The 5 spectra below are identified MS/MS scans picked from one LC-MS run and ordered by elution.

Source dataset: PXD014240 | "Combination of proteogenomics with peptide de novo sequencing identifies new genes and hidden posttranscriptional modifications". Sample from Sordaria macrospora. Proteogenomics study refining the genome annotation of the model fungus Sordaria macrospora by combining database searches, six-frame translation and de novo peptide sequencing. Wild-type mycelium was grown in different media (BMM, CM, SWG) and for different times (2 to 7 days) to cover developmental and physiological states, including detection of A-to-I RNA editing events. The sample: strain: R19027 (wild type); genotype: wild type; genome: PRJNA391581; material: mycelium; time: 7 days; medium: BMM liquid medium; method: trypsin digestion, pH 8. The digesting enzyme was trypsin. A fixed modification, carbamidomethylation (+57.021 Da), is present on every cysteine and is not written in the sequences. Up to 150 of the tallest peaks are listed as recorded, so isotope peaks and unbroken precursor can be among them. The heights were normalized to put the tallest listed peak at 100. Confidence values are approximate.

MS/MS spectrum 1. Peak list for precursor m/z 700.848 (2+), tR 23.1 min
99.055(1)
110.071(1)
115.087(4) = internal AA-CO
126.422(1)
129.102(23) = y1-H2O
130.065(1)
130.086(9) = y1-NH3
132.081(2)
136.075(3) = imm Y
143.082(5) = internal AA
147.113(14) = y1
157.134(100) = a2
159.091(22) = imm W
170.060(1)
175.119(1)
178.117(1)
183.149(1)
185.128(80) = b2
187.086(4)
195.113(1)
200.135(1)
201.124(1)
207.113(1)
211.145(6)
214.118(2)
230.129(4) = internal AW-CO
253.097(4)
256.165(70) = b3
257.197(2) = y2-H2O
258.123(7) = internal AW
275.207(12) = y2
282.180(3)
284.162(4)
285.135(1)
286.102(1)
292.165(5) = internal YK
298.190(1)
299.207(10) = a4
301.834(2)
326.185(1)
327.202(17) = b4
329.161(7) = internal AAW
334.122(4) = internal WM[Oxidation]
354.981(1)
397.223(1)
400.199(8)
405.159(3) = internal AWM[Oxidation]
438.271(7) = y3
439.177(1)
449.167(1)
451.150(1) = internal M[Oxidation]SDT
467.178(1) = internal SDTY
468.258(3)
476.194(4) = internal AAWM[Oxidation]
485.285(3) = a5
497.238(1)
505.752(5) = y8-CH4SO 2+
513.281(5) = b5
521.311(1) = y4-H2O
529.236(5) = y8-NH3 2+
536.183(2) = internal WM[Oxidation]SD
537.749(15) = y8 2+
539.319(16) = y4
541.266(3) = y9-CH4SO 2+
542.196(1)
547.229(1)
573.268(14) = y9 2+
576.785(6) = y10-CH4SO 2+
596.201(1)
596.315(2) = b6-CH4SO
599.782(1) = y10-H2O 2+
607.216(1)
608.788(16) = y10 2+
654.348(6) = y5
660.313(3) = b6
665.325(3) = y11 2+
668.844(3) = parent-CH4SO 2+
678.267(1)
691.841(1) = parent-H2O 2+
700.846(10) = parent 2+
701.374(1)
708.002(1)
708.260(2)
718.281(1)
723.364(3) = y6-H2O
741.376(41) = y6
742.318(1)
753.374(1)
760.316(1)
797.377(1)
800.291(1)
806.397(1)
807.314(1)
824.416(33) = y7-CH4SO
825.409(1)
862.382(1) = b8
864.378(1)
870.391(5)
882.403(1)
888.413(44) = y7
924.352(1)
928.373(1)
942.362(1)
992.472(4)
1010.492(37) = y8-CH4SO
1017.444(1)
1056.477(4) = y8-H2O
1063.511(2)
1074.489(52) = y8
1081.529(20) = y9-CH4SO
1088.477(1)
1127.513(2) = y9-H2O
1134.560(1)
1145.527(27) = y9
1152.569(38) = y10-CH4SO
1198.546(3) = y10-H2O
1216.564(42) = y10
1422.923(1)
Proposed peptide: AIAAWM[Oxidation]SDTYKK (confidence 99%)
Calculated monoisotopic mass: 1399.6806 Da | Observed mass: 1399.681 Da

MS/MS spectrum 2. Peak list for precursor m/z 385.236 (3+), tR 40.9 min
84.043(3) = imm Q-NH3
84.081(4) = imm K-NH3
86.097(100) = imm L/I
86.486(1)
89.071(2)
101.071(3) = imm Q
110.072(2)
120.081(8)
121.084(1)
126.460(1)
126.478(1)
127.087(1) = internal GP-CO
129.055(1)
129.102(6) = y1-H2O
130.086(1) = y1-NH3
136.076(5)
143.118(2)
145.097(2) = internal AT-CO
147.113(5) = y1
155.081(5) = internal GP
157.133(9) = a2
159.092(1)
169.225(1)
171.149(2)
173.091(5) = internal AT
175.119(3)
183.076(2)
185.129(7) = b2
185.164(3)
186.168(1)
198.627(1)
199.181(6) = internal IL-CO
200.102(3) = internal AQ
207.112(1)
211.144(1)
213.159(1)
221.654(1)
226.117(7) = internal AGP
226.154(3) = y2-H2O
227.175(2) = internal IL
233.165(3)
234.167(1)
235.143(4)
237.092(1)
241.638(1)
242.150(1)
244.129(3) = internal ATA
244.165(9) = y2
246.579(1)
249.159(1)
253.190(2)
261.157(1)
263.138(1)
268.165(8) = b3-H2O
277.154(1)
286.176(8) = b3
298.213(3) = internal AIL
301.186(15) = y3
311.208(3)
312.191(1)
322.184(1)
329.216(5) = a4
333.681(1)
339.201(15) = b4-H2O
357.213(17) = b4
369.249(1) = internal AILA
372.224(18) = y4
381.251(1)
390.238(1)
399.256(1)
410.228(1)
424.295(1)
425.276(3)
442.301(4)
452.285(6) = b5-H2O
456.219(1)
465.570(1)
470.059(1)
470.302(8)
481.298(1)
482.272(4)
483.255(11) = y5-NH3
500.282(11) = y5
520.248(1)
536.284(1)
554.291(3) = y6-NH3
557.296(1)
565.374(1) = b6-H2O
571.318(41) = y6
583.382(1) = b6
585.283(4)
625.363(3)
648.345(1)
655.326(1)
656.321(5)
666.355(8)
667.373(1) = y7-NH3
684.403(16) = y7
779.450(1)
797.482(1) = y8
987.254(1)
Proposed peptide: IATAILAQAGPK (confidence 99%)
Calculated monoisotopic mass: 1152.6867 Da | Observed mass: 1152.686 Da

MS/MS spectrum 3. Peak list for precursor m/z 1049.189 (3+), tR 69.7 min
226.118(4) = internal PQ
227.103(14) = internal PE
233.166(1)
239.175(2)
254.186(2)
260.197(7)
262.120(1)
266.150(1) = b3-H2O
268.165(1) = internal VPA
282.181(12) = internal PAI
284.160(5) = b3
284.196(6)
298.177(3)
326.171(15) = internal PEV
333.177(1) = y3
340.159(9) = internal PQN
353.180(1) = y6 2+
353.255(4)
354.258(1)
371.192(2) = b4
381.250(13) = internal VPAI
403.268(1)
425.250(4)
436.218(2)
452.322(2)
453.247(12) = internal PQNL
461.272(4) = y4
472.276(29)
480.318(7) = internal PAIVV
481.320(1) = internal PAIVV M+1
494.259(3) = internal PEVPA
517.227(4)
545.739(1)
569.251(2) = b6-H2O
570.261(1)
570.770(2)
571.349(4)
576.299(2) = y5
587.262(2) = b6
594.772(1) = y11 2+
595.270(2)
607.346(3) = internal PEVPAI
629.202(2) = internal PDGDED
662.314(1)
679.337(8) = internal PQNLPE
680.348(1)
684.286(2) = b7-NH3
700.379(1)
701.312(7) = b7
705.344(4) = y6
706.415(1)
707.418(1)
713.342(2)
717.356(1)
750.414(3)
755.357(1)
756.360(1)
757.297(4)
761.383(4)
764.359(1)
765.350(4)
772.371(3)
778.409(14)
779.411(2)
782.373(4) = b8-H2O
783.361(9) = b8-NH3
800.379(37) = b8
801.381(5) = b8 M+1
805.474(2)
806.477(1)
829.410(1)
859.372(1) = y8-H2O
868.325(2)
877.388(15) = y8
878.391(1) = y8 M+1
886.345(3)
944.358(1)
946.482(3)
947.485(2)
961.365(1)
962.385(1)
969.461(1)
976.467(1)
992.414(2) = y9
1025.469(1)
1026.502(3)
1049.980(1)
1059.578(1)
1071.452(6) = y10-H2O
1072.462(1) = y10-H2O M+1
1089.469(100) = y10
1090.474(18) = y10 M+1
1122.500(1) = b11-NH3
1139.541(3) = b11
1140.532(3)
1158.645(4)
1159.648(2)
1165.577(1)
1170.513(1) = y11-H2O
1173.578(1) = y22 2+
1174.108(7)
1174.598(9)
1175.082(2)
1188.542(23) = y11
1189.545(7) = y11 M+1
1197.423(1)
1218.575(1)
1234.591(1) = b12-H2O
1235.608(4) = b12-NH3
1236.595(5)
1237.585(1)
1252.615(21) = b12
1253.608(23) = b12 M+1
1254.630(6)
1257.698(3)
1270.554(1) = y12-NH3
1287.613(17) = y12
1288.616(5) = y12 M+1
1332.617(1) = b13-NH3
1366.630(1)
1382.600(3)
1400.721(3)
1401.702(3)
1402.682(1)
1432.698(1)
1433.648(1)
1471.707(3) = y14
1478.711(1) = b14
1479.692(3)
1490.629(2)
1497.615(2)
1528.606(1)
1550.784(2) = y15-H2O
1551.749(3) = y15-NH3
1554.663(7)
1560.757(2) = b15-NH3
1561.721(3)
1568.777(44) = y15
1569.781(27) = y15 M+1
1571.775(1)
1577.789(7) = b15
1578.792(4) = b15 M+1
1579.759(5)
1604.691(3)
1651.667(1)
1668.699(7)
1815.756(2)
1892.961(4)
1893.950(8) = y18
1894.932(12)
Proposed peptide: SPVSSENVPQNLPEVPAIVVPDGDEDKEGK (confidence 99%)
Calculated monoisotopic mass: 3144.5463 Da | Observed mass: 3144.545 Da
Likely co-fragmented peptide: VALFNGDEYNM[Oxidation]EEVPDLK/2 at m/z 1049.99, with y2 260.197, b3 284.196, y4 472.276, y5 571.349, b7 717.356, y8 976.467, y13 1554.663, y14 1668.699

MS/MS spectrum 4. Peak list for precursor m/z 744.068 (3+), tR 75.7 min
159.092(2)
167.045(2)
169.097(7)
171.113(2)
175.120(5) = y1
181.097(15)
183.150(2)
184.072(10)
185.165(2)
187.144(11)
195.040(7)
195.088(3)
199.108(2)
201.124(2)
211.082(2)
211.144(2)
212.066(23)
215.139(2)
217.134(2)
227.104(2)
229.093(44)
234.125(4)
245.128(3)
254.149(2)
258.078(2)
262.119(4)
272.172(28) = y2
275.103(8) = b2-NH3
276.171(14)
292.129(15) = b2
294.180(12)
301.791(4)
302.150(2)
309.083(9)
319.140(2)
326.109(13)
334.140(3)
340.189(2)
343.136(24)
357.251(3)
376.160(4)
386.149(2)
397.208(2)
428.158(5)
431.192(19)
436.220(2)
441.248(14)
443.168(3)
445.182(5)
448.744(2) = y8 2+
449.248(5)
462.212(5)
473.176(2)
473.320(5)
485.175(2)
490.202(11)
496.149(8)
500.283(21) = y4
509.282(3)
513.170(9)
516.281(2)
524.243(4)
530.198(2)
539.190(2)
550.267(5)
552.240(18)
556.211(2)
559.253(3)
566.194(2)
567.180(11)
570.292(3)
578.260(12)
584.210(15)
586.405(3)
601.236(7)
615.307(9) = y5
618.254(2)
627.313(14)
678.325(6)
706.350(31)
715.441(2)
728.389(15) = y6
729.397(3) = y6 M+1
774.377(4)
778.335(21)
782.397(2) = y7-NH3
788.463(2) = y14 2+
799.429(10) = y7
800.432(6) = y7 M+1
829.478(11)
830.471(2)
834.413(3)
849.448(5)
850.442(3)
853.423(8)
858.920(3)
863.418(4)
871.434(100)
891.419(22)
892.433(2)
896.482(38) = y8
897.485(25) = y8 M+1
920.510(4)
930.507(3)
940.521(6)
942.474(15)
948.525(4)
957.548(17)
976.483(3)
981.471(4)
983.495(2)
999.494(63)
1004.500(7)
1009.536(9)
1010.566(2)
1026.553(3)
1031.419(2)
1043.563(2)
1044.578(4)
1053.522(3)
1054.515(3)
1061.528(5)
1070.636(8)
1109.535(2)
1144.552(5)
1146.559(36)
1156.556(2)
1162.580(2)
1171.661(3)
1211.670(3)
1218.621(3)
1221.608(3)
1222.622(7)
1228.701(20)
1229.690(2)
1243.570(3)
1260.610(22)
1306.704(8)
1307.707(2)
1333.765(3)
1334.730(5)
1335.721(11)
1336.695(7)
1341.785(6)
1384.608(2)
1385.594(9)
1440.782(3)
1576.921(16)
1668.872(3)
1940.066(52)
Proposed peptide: YQTFDSRPLLLPAIDVEPR (confidence 90%)
Calculated monoisotopic mass: 2229.1794 Da | Observed mass: 2229.182 Da
Likely co-fragmented peptide: HGEEVPELLGTIQNELGIRK/3 at m/z 744.74, with b2 195.088, y4 473.320, b5 552.240, y5 586.405, y6 715.441, b7 778.335, b8 891.419, y8 957.548, b9 1004.500, b10 1061.528, y9 1070.636, b11 1162.580, y11 1228.701, y12 1341.785

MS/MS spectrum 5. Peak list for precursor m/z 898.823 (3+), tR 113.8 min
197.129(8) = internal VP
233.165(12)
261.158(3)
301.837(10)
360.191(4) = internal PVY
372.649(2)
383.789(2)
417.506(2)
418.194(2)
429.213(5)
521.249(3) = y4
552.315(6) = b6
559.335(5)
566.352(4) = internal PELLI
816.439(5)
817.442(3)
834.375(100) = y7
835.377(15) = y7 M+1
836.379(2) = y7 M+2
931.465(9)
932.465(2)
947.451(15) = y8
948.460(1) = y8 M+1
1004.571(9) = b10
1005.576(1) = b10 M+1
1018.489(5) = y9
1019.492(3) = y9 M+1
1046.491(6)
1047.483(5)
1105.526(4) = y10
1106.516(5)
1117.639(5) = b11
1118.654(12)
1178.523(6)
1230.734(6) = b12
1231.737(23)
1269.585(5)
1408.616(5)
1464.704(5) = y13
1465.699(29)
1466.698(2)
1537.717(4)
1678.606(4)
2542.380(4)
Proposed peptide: ALGPNVPELLILPVYSALPSEMQSR (confidence 90%)
Calculated monoisotopic mass: 2693.4462 Da | Observed mass: 2693.447 Da